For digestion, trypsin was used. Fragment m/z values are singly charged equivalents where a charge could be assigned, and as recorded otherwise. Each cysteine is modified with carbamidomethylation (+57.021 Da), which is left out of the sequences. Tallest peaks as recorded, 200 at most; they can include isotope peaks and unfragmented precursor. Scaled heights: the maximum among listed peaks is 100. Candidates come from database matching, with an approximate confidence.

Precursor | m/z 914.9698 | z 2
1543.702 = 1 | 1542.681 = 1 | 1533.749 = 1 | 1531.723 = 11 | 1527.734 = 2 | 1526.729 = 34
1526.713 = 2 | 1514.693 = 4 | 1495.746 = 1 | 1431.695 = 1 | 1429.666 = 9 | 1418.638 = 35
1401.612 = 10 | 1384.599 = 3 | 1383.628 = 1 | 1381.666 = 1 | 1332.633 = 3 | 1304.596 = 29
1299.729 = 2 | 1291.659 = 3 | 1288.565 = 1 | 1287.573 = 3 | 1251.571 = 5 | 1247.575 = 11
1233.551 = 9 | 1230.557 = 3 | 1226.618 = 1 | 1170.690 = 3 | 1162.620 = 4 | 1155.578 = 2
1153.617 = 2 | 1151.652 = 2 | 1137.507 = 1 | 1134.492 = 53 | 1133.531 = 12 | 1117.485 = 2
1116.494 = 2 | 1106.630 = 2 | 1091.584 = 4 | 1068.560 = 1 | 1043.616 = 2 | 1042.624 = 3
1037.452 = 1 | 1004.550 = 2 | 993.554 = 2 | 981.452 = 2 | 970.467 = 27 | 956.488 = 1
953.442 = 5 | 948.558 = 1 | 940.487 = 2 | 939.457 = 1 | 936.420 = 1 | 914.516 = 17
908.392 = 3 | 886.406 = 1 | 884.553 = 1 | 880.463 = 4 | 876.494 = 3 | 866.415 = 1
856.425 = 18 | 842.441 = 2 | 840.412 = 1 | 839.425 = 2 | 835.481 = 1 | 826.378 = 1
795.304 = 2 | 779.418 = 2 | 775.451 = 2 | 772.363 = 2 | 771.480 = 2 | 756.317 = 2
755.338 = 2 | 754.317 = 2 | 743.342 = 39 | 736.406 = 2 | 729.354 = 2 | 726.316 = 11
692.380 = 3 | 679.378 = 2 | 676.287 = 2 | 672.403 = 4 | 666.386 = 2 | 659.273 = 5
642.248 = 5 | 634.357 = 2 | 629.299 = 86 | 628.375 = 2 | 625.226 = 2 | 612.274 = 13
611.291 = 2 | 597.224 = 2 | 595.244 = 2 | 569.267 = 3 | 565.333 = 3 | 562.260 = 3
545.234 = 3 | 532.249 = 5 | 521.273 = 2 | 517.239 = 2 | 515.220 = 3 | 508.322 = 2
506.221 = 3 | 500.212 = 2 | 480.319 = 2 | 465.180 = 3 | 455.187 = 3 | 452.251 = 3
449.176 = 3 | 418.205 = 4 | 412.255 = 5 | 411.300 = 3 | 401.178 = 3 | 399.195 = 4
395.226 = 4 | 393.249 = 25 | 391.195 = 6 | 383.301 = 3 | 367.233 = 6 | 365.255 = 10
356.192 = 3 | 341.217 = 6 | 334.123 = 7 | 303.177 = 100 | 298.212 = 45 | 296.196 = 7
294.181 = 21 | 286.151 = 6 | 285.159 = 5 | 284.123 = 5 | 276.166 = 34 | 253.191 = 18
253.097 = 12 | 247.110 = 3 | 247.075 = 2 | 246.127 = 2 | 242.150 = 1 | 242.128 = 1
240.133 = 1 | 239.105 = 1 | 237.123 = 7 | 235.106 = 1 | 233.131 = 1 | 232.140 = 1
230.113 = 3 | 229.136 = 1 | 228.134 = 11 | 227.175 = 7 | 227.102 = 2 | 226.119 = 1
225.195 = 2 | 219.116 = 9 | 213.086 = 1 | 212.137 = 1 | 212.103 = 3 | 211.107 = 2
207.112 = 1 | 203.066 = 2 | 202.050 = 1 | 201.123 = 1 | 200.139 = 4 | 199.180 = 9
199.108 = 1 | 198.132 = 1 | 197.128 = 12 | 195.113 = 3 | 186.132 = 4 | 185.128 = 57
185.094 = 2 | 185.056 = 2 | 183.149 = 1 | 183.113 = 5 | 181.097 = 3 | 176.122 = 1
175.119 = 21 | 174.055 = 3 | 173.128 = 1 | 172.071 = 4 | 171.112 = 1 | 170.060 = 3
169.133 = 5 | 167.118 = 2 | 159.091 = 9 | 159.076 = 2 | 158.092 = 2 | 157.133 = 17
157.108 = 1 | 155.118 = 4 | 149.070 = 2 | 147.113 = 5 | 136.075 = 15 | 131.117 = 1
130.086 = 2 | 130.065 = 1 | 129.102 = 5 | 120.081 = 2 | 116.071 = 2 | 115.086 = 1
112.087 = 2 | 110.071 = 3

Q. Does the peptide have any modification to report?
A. No modification to report.

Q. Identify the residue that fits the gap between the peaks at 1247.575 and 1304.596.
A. The residue mass of glycine (G) is 57.021, which matches the gap of 57.021.

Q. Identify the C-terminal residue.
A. The residue is arginine (R).

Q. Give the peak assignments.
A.
- 175.119: y1+
- 303.177: y2+
- 418.205: y3+
- 532.249: y4+
- 629.299: y5+
- 743.342: y6+
- 856.425: y7+
- 970.467: y8+
- 1133.531: y9+
- 1247.575: y10+
- 1304.596: y11+
- 1418.638: y12+
- 1531.723: y13+
- 185.128: b2+
- 298.212: b3+
- 411.300: b4+
- 157.108: y1-H2O+
- 158.092: y1-NH3+
- 286.151: y2-NH3+
- 401.178: y3-NH3+
- 515.220: y4-NH3+
- 611.291: y5-H2O+
- 612.274: y5-NH3+
- 726.316: y6-NH3+
- 953.442: y8-NH3+
- 1230.557: y10-NH3+
- 1287.573: y11-NH3+
- 1401.612: y12-NH3+
- 1514.693: y13-NH3+
- 167.118: b2-H2O+
- 565.333: b6-NH3+
- 679.378: b7-NH3+
- 842.441: b8-NH3+
- 956.488: b9-NH3+
- 157.133: a2+
- 383.301: a4+
- 172.071: int NG
- 199.180: int IL-CO
- 200.139: int LN-CO
- 212.103: int NP
- 227.175: int IL
- 228.134: int LN
- 341.217: int ILN
- 391.195: int YNL
- 412.255: int AILN
- 449.176: int NGNY
- 455.187: int PNDQ
- 112.087: imm(R-NH3)
- 136.075: imm(Y)
- 176.122: y1+ isotope
- 186.132: b2+ isotope
- 229.136: int LN isotope

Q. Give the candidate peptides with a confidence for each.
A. LAILNGNYNLNPNDQR
Assignment confidence: 99%
Other contenders: none

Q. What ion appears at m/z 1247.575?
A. Ion: y10+. m/z: 1247.575. Corresponds to the last 10 residues (NYNLNPNDQR), charge 1+.

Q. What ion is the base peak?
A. At m/z 303.177 the ion is y2+, which denotes the last 2 residues (QR), charge 1+.